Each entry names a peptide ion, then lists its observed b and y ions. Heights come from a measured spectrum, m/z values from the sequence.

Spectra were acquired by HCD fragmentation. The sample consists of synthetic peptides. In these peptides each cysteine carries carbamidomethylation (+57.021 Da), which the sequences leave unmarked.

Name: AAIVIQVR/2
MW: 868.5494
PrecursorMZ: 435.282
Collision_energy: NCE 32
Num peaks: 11
143.081 11 b(2)
175.119 14 y(1)
256.166 22 b(3)
258.169 2 y(4)++
274.187 5 y(2)
355.234 4 b(4)
402.246 24 y(3)
515.330 97 y(4)
614.398 100 y(5)
727.482 29 y(6)
798.520 3 y(7)

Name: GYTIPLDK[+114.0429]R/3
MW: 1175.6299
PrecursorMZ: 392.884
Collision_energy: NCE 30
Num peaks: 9
175.119 13 y(1)
221.092 18 b(2)
322.140 14 b(3)
371.714 100 y(5)++
417.257 59 y(2)
428.256 1 y(6)++
532.284 48 y(3)
645.368 39 y(4)
742.421 71 y(5)

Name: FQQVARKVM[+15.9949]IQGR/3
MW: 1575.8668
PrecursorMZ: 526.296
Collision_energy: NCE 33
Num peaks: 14
175.119 2 y(1)
276.134 26 b(2)
360.199 4 y(3)
404.193 5 b(3)
473.283 4 y(4)
479.285 4 b(8)++
502.295 2 y(8)++
503.261 1 b(4)
537.814 15 y(9)++
587.348 32 y(10)++
651.377 100 y(11)++
715.406 15 y(12)++
719.387 2 y(6)
858.494 1 b(7)

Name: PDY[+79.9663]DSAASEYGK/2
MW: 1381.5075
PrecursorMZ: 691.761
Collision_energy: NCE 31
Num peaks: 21
147.113 37 y(1)
204.134 96 y(2)
213.087 48 b(2)
367.198 100 y(3)
456.117 50 b(3)
496.240 23 y(4)
571.144 75 b(4)
583.272 55 y(5)
654.309 40 y(6)
658.176 21 b(5)
725.346 28 y(7)
729.213 28 b(6)
800.250 34 b(7)
812.378 42 y(8)
887.282 13 b(8)
927.405 26 y(9)
1016.324 25 b(9)
1170.435 39 y(10)
1179.388 9 b(10)
1236.409 5 b(11)
1285.462 64 y(11)

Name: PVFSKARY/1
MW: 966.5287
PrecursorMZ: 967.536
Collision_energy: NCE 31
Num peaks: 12
197.128 87 b(2)
338.182 25 y(2)
344.197 76 b(3)
409.219 28 y(3)
431.229 51 b(4)
537.314 18 y(4)
559.324 91 b(5)
624.346 22 y(5)
630.361 76 b(6)
771.415 14 y(6)
786.462 100 b(7)
870.483 10 y(7)

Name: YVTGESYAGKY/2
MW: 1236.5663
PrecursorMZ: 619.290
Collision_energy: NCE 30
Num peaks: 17
182.081 5 y(1)
263.139 49 b(2)
310.176 7 y(2)
364.187 7 b(3)
367.198 17 y(3)
421.208 2 b(4)
438.235 17 y(4)
488.225 4 y(9)++
528.753 5 b(10)++
550.251 1 b(5)
601.298 13 y(5)
688.330 17 y(6)
817.373 6 y(7)
874.394 22 y(8)
975.442 100 y(9)
1056.500 1 b(10)
1074.510 8 y(10)

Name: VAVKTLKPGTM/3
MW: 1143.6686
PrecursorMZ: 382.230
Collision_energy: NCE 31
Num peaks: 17
150.058 47 y(1)
171.113 41 b(2)
251.106 13 y(2)
270.181 3 b(3)
308.127 4 y(3)
398.276 2 b(4)
405.180 100 y(4)
438.255 58 y(8)++
487.789 6 y(9)++
498.316 1 b(10)++
499.324 4 b(5)
523.307 28 y(10)++
533.275 34 y(5)
612.408 3 b(6)
646.359 28 y(6)
747.407 68 y(7)
875.502 30 y(8)

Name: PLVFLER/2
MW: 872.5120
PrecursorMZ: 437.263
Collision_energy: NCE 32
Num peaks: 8
175.119 18 y(1)
211.144 45 b(2)
304.162 2 y(2)
310.213 5 b(3)
417.246 9 y(3)
564.314 50 y(4)
663.382 100 y(5)
776.466 48 y(6)

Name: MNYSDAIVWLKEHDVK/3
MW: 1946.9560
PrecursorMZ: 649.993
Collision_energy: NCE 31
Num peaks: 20
147.113 32 y(1)
246.091 100 b(2)
246.181 64 y(2)
361.208 11 y(3)
409.154 16 b(3)
498.267 25 y(4)
527.788 14 y(8)++
577.322 21 y(9)++
627.310 27 y(5)
633.864 6 y(10)++
669.382 22 y(11)++
726.896 37 y(12)++
755.405 47 y(6)
770.412 67 y(13)++
851.944 56 y(14)++
868.489 42 y(7)
908.965 42 y(15)++
1054.568 85 y(8)
1153.636 52 y(9)
1266.720 13 y(10)

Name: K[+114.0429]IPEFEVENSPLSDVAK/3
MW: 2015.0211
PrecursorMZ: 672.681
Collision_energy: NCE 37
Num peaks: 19
147.113 14 y(1)
218.150 19 y(2)
317.218 19 y(3)
356.229 31 b(2)
365.211 25 y(7)++
408.727 2 y(8)++
429.721 2 b(6)++
432.245 16 y(4)
519.277 43 y(5)
582.325 12 b(4)
632.361 22 y(6)
729.414 100 y(7)
816.446 26 y(8)
858.436 36 b(6)
930.489 26 y(9)
957.504 5 b(7)
1059.532 15 y(10)
1086.547 3 b(8)
1158.600 5 y(11)

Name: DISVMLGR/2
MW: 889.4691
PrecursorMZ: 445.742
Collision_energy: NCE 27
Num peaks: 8
175.119 2 y(1)
229.118 17 b(2)
232.140 4 y(2)
316.150 5 b(3)
345.224 7 y(3)
476.265 30 y(4)
575.333 15 y(5)
662.365 100 y(6)